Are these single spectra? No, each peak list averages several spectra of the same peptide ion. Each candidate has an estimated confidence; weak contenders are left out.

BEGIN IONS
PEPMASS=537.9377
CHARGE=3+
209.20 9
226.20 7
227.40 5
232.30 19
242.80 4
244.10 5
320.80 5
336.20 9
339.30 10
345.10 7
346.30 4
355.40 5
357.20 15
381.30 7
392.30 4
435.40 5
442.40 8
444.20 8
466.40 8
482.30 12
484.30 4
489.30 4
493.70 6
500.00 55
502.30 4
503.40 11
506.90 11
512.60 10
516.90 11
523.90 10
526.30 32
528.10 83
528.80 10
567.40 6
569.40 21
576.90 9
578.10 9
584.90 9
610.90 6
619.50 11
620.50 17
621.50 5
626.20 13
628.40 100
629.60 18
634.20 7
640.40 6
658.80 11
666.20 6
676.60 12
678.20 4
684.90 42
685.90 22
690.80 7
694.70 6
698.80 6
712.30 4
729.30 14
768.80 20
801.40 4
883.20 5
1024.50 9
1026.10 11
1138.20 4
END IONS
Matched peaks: 232.30 (y2) | 345.10 (y3) | 482.30 (y4) | 569.40 (y5) | 442.40 (y7²⁺) | 528.10 (y9²⁺) | 584.90 (y10²⁺) | 628.40 (y11²⁺) | 684.90 (y12²⁺) | 244.10 (b2) | 357.20 (b3) | 444.20 (b4) | 729.30 (b7) | 690.80 (b12²⁺) | 619.50 (y11-H2O²⁺) | 226.20 (b2-H2O) | 339.30 (b3-H2O) | 712.30 (b7-NH3)
ID: DKISNGNWQSHIGR
Probability correct: 99%
Modified residues: none; Molecular formula: C68H106N24O22; Monoisotopic mass: 1610.7914 Da; Explained intensity: 46%; Cleavages seen: 9 of 13; Protein match: Bifunctional protein PutA (putA, P09546); Protein's organism: Escherichia coli

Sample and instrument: This one is from Escherichia coli. Method used for fragmentation: CID. MS2 resolution: low (0.5 m/z tolerance).